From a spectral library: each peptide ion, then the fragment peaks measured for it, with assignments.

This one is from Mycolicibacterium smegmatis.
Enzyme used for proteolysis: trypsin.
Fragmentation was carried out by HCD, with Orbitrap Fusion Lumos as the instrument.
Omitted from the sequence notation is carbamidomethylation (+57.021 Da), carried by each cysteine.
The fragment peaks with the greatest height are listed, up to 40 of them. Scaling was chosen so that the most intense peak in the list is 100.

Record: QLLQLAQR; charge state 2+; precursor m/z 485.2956
110.071 45
120.080 41
159.091 24
173.128 29
196.143 18
197.127 27
202.082 16
214.154 34 a2
221.127 13
224.138 23 b2-H2O
242.149 41 b2
299.175 13
303.176 15 y2
336.079 9
338.206 17 b3-NH3
355.232 17 b3
364.724 16 y6++
374.213 43 y3
467.777 11
476.288 100 precursor-H2O++
487.297 58 y4
584.909 10
598.329 15 y5-NH3
615.354 55 y5
669.815 10
728.438 85 y6
785.919 9
828.144 10
843.914 9
Certainty: firm

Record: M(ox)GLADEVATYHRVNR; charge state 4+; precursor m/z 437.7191
143.117 5
147.112 10
157.133 15 int. LA-CO
175.118 10 y1
178.222 8
185.127 8 int. LA
205.063 4 b2
274.186 8
282.328 3
302.657 5
318.146 15 b3
332.685 7 y5-NH3++
341.197 10 y5++
393.248 5
473.252 34 y7++
499.765 15 y8-H2O++
500.260 18 y8-NH3++
508.770 100 y8++
558.305 18 y9++
569.253 10 b6-CH4SO
622.824 4 y10++
629.337 15
633.252 7 b6
664.356 4 y5-NH3
690.340 11
715.858 4 y12++
728.405 10
761.412 15
862.716 4
1750.725 4
Certainty: firm